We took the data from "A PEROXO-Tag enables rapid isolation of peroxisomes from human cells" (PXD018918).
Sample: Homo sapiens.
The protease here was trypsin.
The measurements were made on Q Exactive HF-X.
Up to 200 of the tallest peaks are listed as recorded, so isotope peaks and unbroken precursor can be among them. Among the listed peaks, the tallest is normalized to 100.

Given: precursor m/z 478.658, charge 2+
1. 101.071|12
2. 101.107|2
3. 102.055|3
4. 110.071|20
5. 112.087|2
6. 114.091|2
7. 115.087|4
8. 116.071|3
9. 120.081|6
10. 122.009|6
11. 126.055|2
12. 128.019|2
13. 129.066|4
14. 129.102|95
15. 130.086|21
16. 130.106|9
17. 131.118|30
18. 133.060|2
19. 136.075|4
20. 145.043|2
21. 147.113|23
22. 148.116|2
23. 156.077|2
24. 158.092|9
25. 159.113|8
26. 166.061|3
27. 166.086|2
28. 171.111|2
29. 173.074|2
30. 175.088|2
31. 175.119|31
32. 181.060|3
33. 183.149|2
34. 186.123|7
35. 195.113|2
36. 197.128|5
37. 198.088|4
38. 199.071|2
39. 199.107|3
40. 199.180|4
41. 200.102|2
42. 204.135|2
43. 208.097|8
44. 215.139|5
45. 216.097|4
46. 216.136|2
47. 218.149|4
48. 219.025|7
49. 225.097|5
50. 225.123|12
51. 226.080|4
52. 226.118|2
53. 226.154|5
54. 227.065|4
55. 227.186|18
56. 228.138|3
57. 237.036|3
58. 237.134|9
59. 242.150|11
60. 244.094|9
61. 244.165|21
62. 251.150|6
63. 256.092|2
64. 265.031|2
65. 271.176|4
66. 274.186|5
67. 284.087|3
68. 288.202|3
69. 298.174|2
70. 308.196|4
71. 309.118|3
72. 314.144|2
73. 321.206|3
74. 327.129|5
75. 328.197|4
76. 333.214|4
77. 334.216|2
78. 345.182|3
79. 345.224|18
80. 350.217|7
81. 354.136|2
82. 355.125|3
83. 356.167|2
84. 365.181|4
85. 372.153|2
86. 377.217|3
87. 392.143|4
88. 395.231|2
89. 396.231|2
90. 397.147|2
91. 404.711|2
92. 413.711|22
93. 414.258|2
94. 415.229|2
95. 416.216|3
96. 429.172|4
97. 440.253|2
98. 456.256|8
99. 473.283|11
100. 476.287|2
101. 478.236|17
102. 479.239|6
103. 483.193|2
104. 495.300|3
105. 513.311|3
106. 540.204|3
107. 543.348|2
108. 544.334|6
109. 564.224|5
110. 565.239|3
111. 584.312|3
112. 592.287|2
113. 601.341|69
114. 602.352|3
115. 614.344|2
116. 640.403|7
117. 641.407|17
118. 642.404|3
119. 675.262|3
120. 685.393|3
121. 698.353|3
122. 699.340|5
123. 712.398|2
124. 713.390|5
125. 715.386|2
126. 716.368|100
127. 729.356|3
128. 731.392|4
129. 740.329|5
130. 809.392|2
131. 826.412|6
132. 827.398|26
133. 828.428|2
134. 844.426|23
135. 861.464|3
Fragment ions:
mz,ion
147.113,y1+ +K
244.165,y2+ +P
415.229,y4+ +GN
564.224,y5+ +C(+45.99)
265.031,b2+ +C(+45.99)D
129.102,y1-H2O+
130.086,y1-NH3+
226.154,y2-H2O+
675.262,y6-NH3+
122.009,a1+
237.036,a2+
101.071,imm(Q)
101.107,imm(K)
130.106,y1-H2O+ 13C
148.116,y1+ 13C
Candidate peptides:
1. C(+45.99)DQC(+45.99)GNPK (90%)
PTMs: methylthio (MMTS) blocking on C1 and methylthio (MMTS) blocking on C4; Backbone bonds with an ion: 5 of 7; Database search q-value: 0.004; Source protein: tRNA-dihydrouridine(16/17) synthase [NAD(P)(+)]-like (DUS1L, Q6P1R4); Taxon: Homo sapiens; Neutral mass: 955.301 Da